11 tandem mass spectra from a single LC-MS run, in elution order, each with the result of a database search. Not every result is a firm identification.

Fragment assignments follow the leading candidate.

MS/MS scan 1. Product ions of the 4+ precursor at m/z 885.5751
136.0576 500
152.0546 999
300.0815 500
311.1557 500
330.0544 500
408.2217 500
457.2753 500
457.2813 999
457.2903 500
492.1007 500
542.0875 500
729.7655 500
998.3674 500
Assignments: 457.2753 -> y5; 998.3674 -> y18++
Leading candidate: AAAKDDS[Phospho]DDDEEDSDDDDDDEDM[Oxidation]EEAKPAAAK
Assignment confidence: possible
Lower-ranked matches: AAAKDDSDDDEEDS[Phospho]DDDDDDEDM[Oxidation]EEAKPAAAK [unlikely]
The doubt is over which residue is modified.

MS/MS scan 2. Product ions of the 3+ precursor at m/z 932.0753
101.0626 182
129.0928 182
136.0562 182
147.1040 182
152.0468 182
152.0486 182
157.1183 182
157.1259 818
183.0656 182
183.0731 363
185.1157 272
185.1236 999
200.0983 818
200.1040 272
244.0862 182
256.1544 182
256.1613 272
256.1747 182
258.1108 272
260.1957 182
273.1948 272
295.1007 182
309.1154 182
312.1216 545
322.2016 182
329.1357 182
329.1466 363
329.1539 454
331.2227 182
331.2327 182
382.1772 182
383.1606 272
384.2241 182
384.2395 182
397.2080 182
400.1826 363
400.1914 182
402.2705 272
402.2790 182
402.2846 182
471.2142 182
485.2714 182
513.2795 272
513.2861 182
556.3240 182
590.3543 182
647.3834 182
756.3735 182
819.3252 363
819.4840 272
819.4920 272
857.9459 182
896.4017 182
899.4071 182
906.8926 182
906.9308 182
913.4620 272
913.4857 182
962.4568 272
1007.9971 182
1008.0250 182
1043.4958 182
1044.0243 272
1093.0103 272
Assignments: 260.1957 -> y2 +LK; 331.2327 -> y3 +A; 402.2705 -> y4 +A; 590.3543 -> y6 +TS; 647.3834 -> y7 +G; 899.4071 -> y9 +AT[Phospho]; 256.1613 -> b3 +AIA; 384.2241 -> b4 +Q; 906.8926 -> y21-H3PO4++
Leading candidate: AIAQEAGDQGSGSRGGS[Phospho]GGGDAT[Phospho]GTSAALK
Assignment confidence: unlikely
Lower-ranked matches: AIAQEAGDQGS[Phospho]GSRGGS[Phospho]GGGDATGTSAALK [unlikely]; AIAQEAGDQGSGS[Phospho]RGGS[Phospho]GGGDATGTSAALK [unlikely]; AIAQEAGDQGS[Phospho]GSRGGSGGGDAT[Phospho]GTSAALK [unlikely]
The doubt is over which residue is modified.

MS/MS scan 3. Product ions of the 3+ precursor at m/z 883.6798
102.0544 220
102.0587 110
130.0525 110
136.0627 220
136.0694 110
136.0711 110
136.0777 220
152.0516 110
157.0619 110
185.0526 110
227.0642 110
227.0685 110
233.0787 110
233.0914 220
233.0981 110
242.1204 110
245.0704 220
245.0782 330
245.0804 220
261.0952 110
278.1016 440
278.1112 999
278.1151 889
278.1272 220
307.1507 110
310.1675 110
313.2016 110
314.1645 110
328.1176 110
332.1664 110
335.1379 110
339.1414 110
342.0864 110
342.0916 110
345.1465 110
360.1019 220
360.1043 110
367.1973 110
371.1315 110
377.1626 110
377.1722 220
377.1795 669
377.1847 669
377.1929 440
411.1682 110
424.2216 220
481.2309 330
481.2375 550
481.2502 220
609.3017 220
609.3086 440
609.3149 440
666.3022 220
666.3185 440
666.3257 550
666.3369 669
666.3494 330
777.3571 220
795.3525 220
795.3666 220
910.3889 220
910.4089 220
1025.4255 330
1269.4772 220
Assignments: 367.1973 -> y3 +GYK; 424.2216 -> y4 +G; 481.2375 -> y5 +G; 609.3017 -> y7 +GA; 666.3185 -> y8 +G; 795.3666 -> y9 +E; 910.3889 -> y10 +D; 1025.4255 -> y11 +D; 1269.4772 -> y13 +DE; 278.1151 -> b2 +YN; 377.1795 -> b3 +V; 777.3571 -> y9-H2O; 342.0916 -> internal-DDE-H2O; 360.1043 -> internal-DDE; 102.0544 -> imm(E); 136.0777 -> imm(Y)
Leading candidate: YNVVDEGDDEDEDEDDEGGAGGGYK
Assignment confidence: probable

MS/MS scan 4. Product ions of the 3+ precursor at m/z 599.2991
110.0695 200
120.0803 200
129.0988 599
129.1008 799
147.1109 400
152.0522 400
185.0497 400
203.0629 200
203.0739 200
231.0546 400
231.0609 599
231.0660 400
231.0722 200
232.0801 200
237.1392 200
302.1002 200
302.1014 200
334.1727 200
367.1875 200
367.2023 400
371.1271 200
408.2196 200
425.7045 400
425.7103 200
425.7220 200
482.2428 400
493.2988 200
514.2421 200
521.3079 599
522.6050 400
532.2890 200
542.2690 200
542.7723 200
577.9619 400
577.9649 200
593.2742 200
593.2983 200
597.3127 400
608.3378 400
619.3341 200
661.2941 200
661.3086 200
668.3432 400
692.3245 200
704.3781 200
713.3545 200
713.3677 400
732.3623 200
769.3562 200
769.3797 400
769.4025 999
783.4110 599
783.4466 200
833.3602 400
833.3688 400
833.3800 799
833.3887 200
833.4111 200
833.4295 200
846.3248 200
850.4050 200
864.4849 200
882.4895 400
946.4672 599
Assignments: 147.1109 -> y1 +K; 367.2023 -> y3 +GY; 514.2421 -> y4 +M[Oxidation]; 661.3086 -> y5 +F; 833.3887 -> y7 +TA; 946.4672 -> y8 +L; 542.2690 -> y9++ +H; 704.3781 -> y12++ +KPV; 783.4110 -> y14++ +AS; 231.0609 -> b2 +DD; 302.1002 -> b3 +A; 713.3545 -> b7; 850.4050 -> b8 +H; 425.7045 -> b8++; 482.2428 -> b9++ +L; 129.1008 -> y1-H2O; 668.3432 -> y6-CH4SO; 371.1271 -> b4-H2O; 833.3800 -> b8-NH3; 203.0629 -> a2; 577.9619 -> precursor-CH4SO+++; 593.2983 -> precursor-H2O+++; 110.0695 -> imm(H); 120.0803 -> imm(F); 542.7723 -> y9++ iso1
Leading candidate: DDASKPVHLTAFM[Oxidation]GYK
Assignment confidence: confident

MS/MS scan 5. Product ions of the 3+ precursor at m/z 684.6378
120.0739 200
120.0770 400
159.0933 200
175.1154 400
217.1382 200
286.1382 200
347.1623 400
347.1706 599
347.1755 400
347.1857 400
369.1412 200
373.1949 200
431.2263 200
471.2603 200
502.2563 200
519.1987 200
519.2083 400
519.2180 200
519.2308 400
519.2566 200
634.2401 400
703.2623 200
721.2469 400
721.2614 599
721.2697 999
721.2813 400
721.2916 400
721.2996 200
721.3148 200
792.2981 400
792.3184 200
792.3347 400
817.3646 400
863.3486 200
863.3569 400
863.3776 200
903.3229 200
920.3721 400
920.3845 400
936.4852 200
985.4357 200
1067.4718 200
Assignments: 347.1706 -> y3 +GDR; 519.2180 -> y5 +GD; 634.2401 -> y6 +D; 721.2697 -> y7 +S; 792.3184 -> y8 +A; 863.3486 -> y9 +A; 920.3721 -> y10 +G; 502.2563 -> b4; 817.3646 -> b7 +DEA; 985.4357 -> b9 +PA; 703.2623 -> y7-H2O; 217.1382 -> a2; 159.0933 -> imm(W)
Leading candidate: IMWADEAPAFGAASDGDGDR
Assignment confidence: confident

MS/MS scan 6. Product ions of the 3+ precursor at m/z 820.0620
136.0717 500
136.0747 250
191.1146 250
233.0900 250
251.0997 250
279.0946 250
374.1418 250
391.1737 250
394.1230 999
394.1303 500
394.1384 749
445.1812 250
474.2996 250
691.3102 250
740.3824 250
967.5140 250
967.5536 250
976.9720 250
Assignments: 474.2996 -> y4; 740.3824 -> y6 +HE; 967.5140 -> y9 +GGI; 279.0946 -> b2 +YD; 394.1230 -> b3 +D; 251.0997 -> a2; 136.0747 -> imm(Y)
Leading candidate: YDDLPEMAFYM[Oxidation]VGGIHEVVEK
Assignment confidence: possible
Lower-ranked matches: YDDLPEM[Oxidation]AFYMVGGIHEVVEK [unlikely]
The doubt is over which residue is modified.

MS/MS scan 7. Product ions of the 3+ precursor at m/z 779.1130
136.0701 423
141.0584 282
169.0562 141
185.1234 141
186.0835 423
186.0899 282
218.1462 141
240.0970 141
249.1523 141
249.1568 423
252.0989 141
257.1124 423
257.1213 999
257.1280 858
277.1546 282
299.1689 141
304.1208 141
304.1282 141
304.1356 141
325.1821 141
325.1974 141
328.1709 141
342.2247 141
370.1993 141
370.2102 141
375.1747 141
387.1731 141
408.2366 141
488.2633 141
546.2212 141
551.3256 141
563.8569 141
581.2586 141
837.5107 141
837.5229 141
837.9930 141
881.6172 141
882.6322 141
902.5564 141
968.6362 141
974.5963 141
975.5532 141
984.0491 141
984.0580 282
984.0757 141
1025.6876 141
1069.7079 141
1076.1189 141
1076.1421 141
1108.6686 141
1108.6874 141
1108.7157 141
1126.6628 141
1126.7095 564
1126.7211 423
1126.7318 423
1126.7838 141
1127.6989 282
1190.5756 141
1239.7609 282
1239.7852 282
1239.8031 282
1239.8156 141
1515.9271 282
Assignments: 218.1462 -> y2 +AK; 881.6172 -> y8; 968.6362 -> y9 +S; 1126.7095 -> y11 +GT; 563.8569 -> y11++; 1239.7852 -> y12 +L; 1515.9271 -> y14 +YL; 837.5107 -> y16++ +GT; 186.0899 -> b2 +AN; 257.1213 -> b3 +A; 370.2102 -> b4 +L; 1108.6874 -> y11-H2O; 240.0970 -> b3-NH3
Leading candidate: ANALYEGTYLLGTSIARPLIAK
Assignment confidence: probable

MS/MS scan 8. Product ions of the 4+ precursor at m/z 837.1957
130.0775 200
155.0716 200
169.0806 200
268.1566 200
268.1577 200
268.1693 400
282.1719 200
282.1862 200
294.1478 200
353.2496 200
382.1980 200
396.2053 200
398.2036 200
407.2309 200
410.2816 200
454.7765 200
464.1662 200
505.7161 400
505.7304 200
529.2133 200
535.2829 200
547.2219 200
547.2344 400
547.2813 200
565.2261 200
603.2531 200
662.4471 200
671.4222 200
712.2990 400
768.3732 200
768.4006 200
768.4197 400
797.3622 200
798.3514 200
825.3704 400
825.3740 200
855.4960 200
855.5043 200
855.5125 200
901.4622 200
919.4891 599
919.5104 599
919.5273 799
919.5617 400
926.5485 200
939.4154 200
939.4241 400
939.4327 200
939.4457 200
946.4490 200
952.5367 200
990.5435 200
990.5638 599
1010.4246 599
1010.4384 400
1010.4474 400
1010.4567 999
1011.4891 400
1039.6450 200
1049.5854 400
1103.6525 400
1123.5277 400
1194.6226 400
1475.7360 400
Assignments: 294.1478 -> y2 +M[Oxidation]K; 407.2309 -> y3 +L; 919.4891 -> y8; 990.5435 -> y9 +A; 565.2261 -> b5; 825.3704 -> b7 +M[Oxidation]I; 939.4154 -> b8 +N; 1010.4384 -> b9 +A; 505.7161 -> b9++; 1123.5277 -> b10 +L; 1475.7360 -> b14; 855.4960 -> y8-CH4SO; 547.2219 -> b5-H2O; 797.3622 -> a7
Leading candidate: [Gln->pyro-Glu]-QHSQTM[Oxidation]INALAPALPGLIGGSADLAPSNLTLM[Oxidation]K
Assignment confidence: probable

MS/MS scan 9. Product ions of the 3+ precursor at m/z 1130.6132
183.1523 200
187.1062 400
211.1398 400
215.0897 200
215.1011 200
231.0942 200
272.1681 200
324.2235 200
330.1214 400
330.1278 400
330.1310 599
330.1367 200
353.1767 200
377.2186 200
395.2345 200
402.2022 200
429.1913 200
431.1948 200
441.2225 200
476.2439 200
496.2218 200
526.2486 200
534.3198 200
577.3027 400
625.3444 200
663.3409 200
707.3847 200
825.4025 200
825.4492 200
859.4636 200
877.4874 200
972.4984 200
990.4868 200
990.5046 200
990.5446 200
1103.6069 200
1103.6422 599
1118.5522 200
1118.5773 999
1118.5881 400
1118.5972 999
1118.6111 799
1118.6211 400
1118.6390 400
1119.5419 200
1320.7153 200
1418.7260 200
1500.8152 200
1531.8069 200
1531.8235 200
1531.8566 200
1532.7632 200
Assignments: 476.2439 -> y4; 825.4025 -> y7 +TFT; 1118.5773 -> y10 +PPV; 215.1011 -> b2 +DV; 330.1310 -> b3 +D; 429.1913 -> b4 +V; 526.2486 -> b5 +P; 1418.7260 -> b15; 1531.8069 -> b16 +L; 187.1062 -> a2; 330.1278 -> internal-EAE
Leading candidate: DVDVPVIGGHAGSTILPLLSQTTPPVTFTEAEK
Assignment confidence: probable

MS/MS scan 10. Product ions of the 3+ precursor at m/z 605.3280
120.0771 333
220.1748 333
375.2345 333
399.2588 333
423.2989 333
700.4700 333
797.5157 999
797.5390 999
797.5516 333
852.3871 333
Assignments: 700.4700 -> y6; 797.5157 -> y7 +P; 399.2588 -> y7++; 423.2989 -> internal-PVLL
Leading candidate: M[Oxidation]PTFFETFPVLLLDK
Assignment confidence: possible

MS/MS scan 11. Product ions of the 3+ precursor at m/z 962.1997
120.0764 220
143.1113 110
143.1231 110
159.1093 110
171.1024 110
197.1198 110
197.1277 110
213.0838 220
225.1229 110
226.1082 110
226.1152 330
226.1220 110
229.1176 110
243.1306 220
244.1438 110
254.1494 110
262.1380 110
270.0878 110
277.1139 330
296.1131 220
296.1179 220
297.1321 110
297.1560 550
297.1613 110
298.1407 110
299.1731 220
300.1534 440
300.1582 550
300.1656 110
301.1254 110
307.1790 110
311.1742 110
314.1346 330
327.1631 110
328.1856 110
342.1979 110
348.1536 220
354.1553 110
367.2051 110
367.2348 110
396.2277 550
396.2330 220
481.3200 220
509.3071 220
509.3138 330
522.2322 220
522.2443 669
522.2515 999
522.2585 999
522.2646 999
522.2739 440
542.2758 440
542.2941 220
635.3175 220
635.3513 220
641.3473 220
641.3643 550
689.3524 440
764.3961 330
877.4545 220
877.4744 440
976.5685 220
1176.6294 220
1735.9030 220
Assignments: 262.1380 -> y2 +DK; 522.2585 -> y4 +PY; 635.3513 -> y5 +L; 764.3961 -> y6 +E; 877.4744 -> y7 +I; 1176.6294 -> y10 +EAV; 1735.9030 -> y15; 300.1534 -> b3 +AVE; 542.2758 -> b5 +IE; 641.3473 -> b6 +V; 297.1560 -> internal-PQA; 299.1731 -> internal-QAV; 300.1582 -> internal-EAV; 314.1346 -> internal-PDT; 396.2277 -> internal-VPQA; 509.3138 -> internal-PQAVL
Leading candidate: AVEIEVPQAVLPDTVFEAVIELPYDK
Assignment confidence: probable

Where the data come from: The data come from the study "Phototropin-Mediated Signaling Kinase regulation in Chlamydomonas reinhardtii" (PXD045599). The sample under study is from Chlamydomonas reinhardtii. The digest was prepared with trypsin. MS instrument: TripleTOF 5600.